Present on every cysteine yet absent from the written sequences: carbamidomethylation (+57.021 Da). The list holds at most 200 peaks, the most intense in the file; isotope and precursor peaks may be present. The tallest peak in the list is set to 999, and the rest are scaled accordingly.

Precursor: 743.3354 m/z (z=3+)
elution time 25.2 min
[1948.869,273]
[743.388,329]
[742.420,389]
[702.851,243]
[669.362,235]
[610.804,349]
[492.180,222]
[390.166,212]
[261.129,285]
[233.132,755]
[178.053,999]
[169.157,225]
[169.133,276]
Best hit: M[+15.9949]LENTDNSSPSTEHSQGLEK[+8.0142], tentative
Precursor neutral mass: 2226.984 Da
Peak annotations:
m/z 233.132: a2
m/z 261.129: b2
m/z 390.166: b3
m/z 610.804: y11^2
m/z 669.362: y6

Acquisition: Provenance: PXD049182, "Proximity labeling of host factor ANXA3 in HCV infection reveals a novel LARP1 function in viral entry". The sample: organism: Homo sapiens; hepatitis C virus; strain: Huh7.5; material: cell lysate streptavidin pull-down; extract: biotinylated proteins, streptavidin enrichment, in-gel trypsin digest. The peptides result from digestion with trypsin. Spectra were acquired by HCD fragmentation; the instrument was Q Exactive.